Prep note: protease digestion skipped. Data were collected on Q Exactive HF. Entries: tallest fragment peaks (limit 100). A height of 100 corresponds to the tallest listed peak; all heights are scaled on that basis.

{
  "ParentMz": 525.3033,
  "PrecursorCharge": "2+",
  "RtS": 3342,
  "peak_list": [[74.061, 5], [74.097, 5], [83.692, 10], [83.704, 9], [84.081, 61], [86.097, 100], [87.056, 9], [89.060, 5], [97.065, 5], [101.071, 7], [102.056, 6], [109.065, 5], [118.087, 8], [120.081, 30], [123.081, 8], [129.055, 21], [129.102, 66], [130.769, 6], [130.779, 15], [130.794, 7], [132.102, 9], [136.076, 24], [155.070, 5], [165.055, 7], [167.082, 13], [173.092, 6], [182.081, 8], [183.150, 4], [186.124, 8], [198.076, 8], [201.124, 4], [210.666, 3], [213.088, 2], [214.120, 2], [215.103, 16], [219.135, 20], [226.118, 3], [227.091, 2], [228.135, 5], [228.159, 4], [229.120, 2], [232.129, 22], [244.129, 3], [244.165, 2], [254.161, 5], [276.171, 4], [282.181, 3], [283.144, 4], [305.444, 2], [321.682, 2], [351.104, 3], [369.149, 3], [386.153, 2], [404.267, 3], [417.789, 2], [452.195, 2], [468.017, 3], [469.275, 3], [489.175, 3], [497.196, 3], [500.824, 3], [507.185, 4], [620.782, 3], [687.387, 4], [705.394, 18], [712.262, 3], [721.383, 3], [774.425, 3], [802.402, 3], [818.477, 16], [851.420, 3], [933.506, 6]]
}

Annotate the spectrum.
118.09 is y1 +V; 232.13 is y2 +N; 276.17 is b2 +KF; 404.27 is b3 +K; 705.39 is b6 +DSV; 818.48 is b7 +I; 214.12 is y2-18; 215.10 is y2-17; 687.39 is b6-18; 84.08 is K-17 immonium; 86.10 is L/I immonium; 87.06 is N immonium; 120.08 is F immonium

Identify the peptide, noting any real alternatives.
1) KFKDSVINV (high)

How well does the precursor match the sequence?
The m/z calculates to 525.3031, so the error is +0.3 ppm.